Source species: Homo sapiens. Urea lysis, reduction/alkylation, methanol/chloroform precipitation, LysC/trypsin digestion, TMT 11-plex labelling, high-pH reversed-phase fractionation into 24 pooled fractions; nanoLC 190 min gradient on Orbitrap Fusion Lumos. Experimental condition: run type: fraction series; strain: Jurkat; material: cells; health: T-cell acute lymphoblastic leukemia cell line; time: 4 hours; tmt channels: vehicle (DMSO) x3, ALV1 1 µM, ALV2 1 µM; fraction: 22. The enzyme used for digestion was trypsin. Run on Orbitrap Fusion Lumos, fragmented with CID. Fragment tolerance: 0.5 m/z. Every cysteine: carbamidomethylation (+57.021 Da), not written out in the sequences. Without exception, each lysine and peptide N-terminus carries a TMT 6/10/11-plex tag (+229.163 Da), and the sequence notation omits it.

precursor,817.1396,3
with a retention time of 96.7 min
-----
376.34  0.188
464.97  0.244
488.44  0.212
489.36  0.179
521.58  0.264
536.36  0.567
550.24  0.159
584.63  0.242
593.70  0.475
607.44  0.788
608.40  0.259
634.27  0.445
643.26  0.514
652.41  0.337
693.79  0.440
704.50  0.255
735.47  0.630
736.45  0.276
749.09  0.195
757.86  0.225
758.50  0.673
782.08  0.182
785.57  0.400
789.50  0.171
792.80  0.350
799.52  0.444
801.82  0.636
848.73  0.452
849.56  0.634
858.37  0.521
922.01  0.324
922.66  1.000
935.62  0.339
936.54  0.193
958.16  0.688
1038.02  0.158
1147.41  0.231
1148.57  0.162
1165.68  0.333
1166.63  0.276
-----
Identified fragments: y3 607.44 | b11^2+ 801.82 | y4 735.47 | y2 536.36 | b12^2+ 858.37 | b8^2+ 643.26 | b7^2+ 593.70 | y5 848.73 | b9^2+ 693.79 | y6 935.62 | y8 1165.68 | b13^2+ 922.01 | y8 M+1 1166.63 | y4 M+1 736.45 | b5^2+ 521.58 | y3 M+1 608.40 | b4^2+ 464.97 | b10^2+ 757.86 | b10-H2O^2+ 749.09 | y6 M+1 936.54 | y1 376.34 | b6^2+ 550.24 | b15^2+ 1038.02
Ranking:
* KVNQIGSVTESLQACK (prob. 70%)
* KVNQIGSVTESIQACK (prob. 30%)
Leucine and isoleucine cannot be told apart here.